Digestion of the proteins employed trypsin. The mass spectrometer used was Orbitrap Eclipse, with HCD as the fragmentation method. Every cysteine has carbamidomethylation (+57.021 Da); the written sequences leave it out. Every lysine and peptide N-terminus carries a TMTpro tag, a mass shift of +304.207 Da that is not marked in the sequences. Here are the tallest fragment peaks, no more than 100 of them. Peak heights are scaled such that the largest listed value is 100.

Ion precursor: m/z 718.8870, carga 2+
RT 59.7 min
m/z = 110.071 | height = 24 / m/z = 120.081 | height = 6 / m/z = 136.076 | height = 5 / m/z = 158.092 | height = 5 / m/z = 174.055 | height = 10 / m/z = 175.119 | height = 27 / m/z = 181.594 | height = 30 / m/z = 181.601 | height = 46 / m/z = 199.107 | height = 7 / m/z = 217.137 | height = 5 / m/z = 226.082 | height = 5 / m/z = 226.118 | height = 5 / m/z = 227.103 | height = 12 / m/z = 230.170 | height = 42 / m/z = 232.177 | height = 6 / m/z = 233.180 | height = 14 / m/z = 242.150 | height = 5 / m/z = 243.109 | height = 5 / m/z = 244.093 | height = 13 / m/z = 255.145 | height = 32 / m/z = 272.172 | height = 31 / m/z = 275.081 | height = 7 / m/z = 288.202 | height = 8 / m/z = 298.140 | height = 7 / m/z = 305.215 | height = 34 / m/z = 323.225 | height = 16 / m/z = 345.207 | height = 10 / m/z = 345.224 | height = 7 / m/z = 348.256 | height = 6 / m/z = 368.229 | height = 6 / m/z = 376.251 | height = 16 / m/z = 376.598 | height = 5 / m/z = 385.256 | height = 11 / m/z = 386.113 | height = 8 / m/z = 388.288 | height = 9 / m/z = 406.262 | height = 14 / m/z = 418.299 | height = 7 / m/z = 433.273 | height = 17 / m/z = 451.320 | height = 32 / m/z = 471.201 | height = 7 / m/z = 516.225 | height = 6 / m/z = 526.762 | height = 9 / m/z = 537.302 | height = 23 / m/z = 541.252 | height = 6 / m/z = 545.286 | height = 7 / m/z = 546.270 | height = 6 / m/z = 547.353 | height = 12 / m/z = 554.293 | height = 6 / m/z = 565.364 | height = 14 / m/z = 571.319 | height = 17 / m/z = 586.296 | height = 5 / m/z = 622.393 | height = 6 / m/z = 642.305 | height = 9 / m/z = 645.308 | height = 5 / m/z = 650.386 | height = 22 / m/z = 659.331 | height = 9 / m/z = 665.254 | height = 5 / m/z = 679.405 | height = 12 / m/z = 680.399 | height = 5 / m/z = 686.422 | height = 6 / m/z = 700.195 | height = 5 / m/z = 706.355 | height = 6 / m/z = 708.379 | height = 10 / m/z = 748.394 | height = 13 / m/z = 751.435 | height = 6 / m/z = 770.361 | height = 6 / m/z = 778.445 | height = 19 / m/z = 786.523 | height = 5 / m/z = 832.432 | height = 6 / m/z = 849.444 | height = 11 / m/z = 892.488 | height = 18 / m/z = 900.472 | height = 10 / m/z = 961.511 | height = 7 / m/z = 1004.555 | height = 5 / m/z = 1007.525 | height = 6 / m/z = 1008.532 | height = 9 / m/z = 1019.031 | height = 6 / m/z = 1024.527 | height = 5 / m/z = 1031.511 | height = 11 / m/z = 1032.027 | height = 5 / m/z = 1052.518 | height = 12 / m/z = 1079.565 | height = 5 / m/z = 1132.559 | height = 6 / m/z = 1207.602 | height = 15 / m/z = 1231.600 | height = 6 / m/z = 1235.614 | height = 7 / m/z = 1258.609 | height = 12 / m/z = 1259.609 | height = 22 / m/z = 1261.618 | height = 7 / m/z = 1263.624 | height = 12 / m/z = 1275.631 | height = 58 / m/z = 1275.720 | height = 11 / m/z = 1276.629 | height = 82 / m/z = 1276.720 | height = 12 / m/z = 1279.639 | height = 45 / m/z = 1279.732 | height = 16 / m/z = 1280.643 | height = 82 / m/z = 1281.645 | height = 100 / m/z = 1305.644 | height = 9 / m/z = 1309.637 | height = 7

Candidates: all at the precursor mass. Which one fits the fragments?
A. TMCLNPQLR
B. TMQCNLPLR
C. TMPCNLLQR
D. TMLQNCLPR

Choose D, TMLQNCLPR. How many b and y ions does each candidate match? 6 for A, 8 for B, 5 for C and 13 for D.

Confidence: high
Annotated peaks: y1-NH3+ = 158.092 | y1+ = 175.119 | y2-NH3+ = 255.145 | y2+ = 272.172 | cleaved tag = 305.215 | y3-NH3+ = 368.229 | y3+ = 385.256 | b1+ = 406.262 | b2+ = 537.302 | y4+ = 545.286 | a3+ = 622.393 | y5-NH3+ = 642.305 | b3+ = 650.386 | y5+ = 659.331 | y6-NH3+ = 770.361 | b4+ = 778.445 | b5+ = 892.488 | y7+ = 900.472 | a6+ = 1024.527 | y8+ = 1031.511 | b6+ = 1052.518